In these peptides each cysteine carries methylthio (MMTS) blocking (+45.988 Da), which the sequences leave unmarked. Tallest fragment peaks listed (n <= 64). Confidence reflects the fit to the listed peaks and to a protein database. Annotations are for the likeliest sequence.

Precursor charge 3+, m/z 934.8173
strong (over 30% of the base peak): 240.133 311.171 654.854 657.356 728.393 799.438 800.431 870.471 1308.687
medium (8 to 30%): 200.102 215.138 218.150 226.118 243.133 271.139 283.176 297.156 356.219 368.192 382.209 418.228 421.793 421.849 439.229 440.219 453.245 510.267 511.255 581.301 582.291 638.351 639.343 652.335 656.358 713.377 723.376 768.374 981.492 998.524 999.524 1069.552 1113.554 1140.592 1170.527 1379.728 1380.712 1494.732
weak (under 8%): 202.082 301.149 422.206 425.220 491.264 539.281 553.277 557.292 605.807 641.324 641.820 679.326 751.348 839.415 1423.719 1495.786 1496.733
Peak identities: y_2 +AK at 218.150; y_4 +AE at 418.228; y_7 +PAA at 657.356; y_8 +A at 728.393; y_9 +A at 799.438; y_10 +A at 870.471; y_11 +Q at 998.524; y_12 +A at 1069.552; y_13 +A at 1140.592; y_15 +PA at 1308.687; y_15 2+ at 654.854; y_16 +A at 1379.728; b_2 +EL at 243.133; b_3 +I at 356.219; b_5 +SN at 557.292; b_6 +V at 656.358; b_7 +G at 713.377; b_13 at 1113.554; b_17 at 1423.719; b_18 +A at 1494.732; y_11-NH3 at 981.492; b_5-H2O at 539.281; b_6-H2O at 638.351; b_6-NH3 at 639.343; b_9-H2O at 839.415; a_2 at 215.138; internal-AQ at 200.102; internal-SN at 202.082; internal-AGP at 226.118; internal-PAA at 240.133; internal-NVG at 271.139; internal-AGPA at 297.156; internal-SNV at 301.149; internal-PAAA at 311.171; internal-PAAAA at 382.209; internal-PAAAQ at 439.229; internal-PAAAQA at 510.267; y_11 isotope at 999.524
Interpretation: ELISNVGSGAGAGPAAAAPAAAQAAAPAAAEAK (99%)
Modified residues: none; Chemical formula: C119H196N36O42; Error: -0.3 ppm; Matched intensity: 74%; Cleavages seen: 17 of 32; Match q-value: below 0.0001; Species: Diaphorina citri; Residues whose order the peaks leave open: E1-L2, S4-N5, S8-G13, P14-A17, P19-A20, P27-A29, A30-E31, A32-K33

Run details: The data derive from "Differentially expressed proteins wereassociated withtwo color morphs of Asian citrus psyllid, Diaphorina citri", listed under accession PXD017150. The biological material was derived from Diaphorina citri. Digestion protease: trypsin. Mass spectrometer: Q Exactive.